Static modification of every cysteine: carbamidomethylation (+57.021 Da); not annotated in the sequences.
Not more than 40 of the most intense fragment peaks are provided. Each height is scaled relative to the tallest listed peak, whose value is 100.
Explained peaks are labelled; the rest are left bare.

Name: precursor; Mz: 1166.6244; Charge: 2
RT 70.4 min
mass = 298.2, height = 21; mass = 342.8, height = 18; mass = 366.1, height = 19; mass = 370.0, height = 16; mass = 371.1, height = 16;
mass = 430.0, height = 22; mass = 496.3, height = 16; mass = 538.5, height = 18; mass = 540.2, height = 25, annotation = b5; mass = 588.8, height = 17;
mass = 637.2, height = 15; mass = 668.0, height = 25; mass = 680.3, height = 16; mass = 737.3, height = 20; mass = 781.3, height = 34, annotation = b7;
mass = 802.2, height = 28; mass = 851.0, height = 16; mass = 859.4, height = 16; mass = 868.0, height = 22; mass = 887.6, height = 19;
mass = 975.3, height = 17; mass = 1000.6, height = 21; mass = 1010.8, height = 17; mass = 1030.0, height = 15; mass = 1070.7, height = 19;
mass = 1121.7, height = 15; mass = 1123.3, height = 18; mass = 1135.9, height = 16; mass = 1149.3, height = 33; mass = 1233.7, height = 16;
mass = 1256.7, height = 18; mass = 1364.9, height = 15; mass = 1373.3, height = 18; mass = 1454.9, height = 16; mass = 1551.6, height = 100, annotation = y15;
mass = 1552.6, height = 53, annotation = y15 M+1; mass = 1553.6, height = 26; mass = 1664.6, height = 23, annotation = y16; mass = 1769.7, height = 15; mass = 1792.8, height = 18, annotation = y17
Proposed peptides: {"TPVLEQLPVLDASFSDLGAPPR[Label:13C(6)15N(4)]": "25%"}
Measured neutral mass: 2331.234 Da

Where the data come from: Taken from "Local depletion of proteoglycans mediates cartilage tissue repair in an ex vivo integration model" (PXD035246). The biological source of the sample is Sus scrofa domesticus. Recorded for this sample: material: articular cartilage explant; medium: SILAC DMEM with 10% dialyzed FBS, heavy arginine and lysine. The peptides result from digestion with trypsin. Spectra were acquired by HCD fragmentation; the instrument was Orbitrap Fusion Lumos. MS2 resolution: low (0.5 m/z tolerance).